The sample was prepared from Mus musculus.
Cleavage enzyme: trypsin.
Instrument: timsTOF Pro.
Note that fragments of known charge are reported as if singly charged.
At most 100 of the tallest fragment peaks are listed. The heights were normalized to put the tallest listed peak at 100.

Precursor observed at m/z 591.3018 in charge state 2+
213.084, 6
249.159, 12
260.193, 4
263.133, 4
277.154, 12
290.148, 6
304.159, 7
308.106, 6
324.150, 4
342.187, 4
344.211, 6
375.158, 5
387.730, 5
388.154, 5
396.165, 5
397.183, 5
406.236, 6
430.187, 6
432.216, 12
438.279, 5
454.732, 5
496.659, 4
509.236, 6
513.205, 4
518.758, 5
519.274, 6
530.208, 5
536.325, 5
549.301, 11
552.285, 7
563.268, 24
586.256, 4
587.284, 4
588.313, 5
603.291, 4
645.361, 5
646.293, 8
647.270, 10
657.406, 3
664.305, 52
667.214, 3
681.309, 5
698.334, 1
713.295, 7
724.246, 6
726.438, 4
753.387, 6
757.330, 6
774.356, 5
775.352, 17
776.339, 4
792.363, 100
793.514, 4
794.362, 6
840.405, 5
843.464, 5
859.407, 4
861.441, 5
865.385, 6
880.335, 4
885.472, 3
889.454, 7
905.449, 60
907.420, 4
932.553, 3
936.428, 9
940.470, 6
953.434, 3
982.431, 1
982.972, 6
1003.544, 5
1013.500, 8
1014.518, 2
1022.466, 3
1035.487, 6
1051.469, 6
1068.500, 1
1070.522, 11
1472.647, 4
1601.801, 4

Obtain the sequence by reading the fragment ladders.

The precursor appears at m/z 591.3018 with charge 2+; its neutral mass is 1180.589 Da.

y fragments, read from the C-terminus, starting with one water and one proton (19.018):
y2 304.159: +285.141 = a gap that fits E + R, or V + W (order open)
y3 432.216: +128.057 = Q
y4 563.268: +131.052 = M
y5 664.305: +101.037 = T
y6 792.363: +128.058 = Q
y7 905.449: +113.086 = L/I
y8 1068.500: +163.051 = Y
The gap from the last y ion to the whole peptide (MH+) is 113.10, which corresponds to L/I

Partial sequence: LYLQTMQ(285.141 Da). Each L may be isoleucine.

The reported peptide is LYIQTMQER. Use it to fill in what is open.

Gap 285.141 -> ER (285.144)
Its calculated mass is 1180.591 Da, and the precursor gives 1180.589.

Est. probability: 99%
Explained peaks:
m/z 249.159: a2
m/z 277.154: b2
m/z 304.159: y2
m/z 324.150: y5-NH3++
m/z 432.216: y3
m/z 563.268: y4
m/z 646.293: y5-H2O
m/z 647.270: y5-NH3
m/z 664.305: y5
m/z 774.356: y6-H2O
m/z 775.352: y6-NH3
m/z 792.363: y6
m/z 905.449: y7
m/z 1051.469: y8-NH3
m/z 1068.500: y8